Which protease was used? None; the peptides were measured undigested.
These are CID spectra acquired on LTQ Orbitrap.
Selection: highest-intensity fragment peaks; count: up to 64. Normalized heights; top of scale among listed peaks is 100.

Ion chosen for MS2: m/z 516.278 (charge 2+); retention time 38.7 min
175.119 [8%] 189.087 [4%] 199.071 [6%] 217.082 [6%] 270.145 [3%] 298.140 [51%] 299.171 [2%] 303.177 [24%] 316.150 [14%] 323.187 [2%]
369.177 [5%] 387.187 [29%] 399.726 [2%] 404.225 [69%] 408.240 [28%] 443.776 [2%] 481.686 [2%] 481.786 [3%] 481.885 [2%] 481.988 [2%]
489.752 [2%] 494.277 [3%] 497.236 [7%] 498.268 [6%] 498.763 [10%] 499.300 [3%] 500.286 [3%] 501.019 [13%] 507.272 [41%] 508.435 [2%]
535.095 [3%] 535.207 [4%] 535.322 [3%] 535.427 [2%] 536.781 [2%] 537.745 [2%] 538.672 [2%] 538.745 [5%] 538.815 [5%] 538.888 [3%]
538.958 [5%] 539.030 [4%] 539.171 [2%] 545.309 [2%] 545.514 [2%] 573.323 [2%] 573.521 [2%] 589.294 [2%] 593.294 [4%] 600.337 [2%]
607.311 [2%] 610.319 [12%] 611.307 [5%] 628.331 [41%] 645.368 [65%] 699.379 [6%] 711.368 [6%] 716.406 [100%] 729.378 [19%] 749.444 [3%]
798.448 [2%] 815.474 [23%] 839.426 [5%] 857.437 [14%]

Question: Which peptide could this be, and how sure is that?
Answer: DTVAQITQR, almost certain

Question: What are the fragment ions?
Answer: y1 at 175.119, y2 at 303.177, y3 at 404.225, y5 at 645.368, y5²⁺ at 323.187, y6 at 716.406, y7 at 815.474, y7²⁺ at 408.240, b2 at 217.082, b3 at 316.150, b4 at 387.187, b6 at 628.331, b7 at 729.378, b8 at 857.437, y4-H2O at 499.300, y4-NH3 at 500.286, y6-NH3 at 699.379, y7-NH3 at 798.448, y7-NH3²⁺ at 399.726, b2-H2O at 199.071, b3-H2O at 298.140, b4-H2O at 369.177, b5-H2O at 497.236, b6-H2O at 610.319, b6-NH3 at 611.307, b7-H2O at 711.368, b8-H2O at 839.426, a2 at 189.087, a6 at 600.337, precursor-H2O²⁺ at 507.272, internal VAQ at 299.171

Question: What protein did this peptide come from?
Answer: HLA class I histocompatibility antigen, alpha chain F (HLA-F, P30511), residues 158 to 166.

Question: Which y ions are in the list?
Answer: y1, y2, y3, y5, y6 and y7.

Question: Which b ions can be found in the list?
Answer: b2, b3, b4, b6, b7 and b8.

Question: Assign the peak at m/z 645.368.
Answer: Peak m/z 645.368 -> y5: the last 5 residues (QITQR), charge 1+.